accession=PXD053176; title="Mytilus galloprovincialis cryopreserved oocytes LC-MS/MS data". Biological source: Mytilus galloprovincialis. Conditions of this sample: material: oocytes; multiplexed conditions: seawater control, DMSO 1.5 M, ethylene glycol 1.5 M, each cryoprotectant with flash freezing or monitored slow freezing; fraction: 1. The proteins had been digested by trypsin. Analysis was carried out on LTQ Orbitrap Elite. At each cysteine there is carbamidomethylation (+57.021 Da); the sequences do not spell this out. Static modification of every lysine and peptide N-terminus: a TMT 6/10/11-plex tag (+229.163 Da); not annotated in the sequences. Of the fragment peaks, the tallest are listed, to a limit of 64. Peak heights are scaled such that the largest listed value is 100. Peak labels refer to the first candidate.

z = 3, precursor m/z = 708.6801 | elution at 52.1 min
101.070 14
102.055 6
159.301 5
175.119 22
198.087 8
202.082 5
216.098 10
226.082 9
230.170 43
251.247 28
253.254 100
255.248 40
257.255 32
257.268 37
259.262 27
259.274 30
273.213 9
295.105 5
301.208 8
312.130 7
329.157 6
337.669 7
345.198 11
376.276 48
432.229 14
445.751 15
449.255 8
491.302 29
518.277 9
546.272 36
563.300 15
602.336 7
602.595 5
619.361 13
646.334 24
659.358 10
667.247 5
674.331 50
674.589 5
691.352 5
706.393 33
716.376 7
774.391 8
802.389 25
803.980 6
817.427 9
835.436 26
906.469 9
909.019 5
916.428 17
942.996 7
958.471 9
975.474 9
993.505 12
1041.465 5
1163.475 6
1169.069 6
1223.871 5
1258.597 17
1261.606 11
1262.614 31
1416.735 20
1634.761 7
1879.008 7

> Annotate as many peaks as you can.
y1 at 376.276; y2 at 491.302; y3 at 619.361; y4 at 706.393; y5 at 835.436; y6 at 906.469; y7 at 993.505; b1 at 345.198; b2 at 432.229; b3 at 546.272; b4 at 674.331; b5 at 802.389; b6 at 916.428; y3-NH3 at 602.336; y5-H2O at 817.427; a3 at 518.277; a4 at 646.334; a5 at 774.391; Imm-Q at 101.070; Imm-E at 102.055; whole tag at 230.170

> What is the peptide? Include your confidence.
DSNQQNSQSAESQDK
Certainty: near certain
Lower-ranked matches: n/a

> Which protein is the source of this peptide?
Caprin-1 (MGAL_10B085998, A0A8B6D5B7), residues 330 to 344.

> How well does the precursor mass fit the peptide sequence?
Taking 708.6784 as the calculated m/z, the error equals +2.4 ppm.